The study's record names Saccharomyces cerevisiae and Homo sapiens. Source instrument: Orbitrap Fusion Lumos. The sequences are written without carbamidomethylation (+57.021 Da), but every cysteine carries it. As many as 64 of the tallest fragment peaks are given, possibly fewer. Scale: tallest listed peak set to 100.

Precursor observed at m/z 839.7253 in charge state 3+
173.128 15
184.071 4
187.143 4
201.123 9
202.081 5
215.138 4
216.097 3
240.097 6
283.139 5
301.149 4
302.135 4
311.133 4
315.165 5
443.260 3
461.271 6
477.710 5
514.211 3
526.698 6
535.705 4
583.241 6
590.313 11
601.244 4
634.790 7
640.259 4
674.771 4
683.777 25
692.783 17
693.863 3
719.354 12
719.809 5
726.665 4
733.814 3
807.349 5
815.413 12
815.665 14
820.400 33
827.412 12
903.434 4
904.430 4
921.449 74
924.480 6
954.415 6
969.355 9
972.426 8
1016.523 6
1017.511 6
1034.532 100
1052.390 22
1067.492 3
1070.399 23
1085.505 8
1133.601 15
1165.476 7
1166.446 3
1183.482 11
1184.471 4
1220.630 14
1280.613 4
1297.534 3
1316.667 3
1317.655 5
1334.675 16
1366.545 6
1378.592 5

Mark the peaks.
a2 = 173.128; internal NS-H2O = 184.071; internal TI-CO = 187.143; b2 = 201.123; internal NS = 202.081; internal TI = 215.138; internal NT = 216.097; internal NSV-H2O = 283.139; internal NSV = 301.149; b3 = 315.165; b4 = 443.260; y4 = 461.271; b9-H2O++ = 526.698; b9++ = 535.705; b10-H2O++ = 583.241; y5 = 590.313; b11-H2O++ = 640.259; b12-H2O++ = 683.777; b12++ = 692.783; y6 = 719.354; y7 = 820.400; y8-H2O = 903.434; y8-NH3 = 904.430; y8 = 921.449; b8 = 969.355; b9-H3PO4 = 972.426; y9-H2O = 1016.523; y9-NH3 = 1017.511; y9 = 1034.532; b9-H2O = 1052.390; b9 = 1070.399; b10-H3PO4 = 1085.505; y10 = 1133.601; b10-H2O = 1165.476; b10 = 1183.482; b10 isotope = 1184.471; y11 = 1220.630; b11 = 1297.534; y12-H2O = 1316.667; y12-NH3 = 1317.655; y12 = 1334.675; b12-H2O = 1366.545

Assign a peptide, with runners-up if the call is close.
TVNKS[Phospho]DDETINSVITTEENTVK
Confidence: 99%

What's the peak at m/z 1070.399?
m/z: 1070.399 | Ion: b9 | Description: the first 9 residues (TVNKSDDET), charge 1+

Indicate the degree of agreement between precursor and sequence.
The m/z calculates to 839.7250, so the error is +0.4 ppm.

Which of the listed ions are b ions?
b2, b3, b4, b8, b9, b10, b11 and b12.